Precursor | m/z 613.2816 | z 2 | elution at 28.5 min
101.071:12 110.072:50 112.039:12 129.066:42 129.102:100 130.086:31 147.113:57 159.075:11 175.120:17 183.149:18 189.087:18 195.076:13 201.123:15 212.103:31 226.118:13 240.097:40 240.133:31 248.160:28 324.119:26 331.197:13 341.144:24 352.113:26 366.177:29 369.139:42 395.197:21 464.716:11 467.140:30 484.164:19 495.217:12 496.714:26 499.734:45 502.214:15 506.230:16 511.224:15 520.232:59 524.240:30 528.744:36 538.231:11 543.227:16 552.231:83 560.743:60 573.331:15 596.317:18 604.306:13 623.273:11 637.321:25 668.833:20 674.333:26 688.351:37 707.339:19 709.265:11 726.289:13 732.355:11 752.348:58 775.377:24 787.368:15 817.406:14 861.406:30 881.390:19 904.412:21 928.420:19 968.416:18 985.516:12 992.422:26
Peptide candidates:
1. ASVNM[+15.9949]DQAM[+15.9949]VK - 0.90
Modifications: oxidation on M5 and oxidation on M9; Formula: C48H84N14O19S2; Theoretical neutral mass: 1224.5479 Da; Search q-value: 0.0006; Protein's organism: Mus musculus; Neutral mass: 1224.549 Da
Ions assigned: 129.102 y(1)-H2O; 147.113 y(1); 240.133 b(3)-H2O; 130.086 y(1)-NH3; 707.339 y(6); 968.416 y(8); 101.071 imm. Q; 159.075 b(2)

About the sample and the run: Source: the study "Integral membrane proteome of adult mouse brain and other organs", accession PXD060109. Sample from Mus musculus. Experimental condition: genotype: wild type; material: forebrain; extract: integral membrane fraction (carbonate-extracted); time: adult. Protease used: trypsin.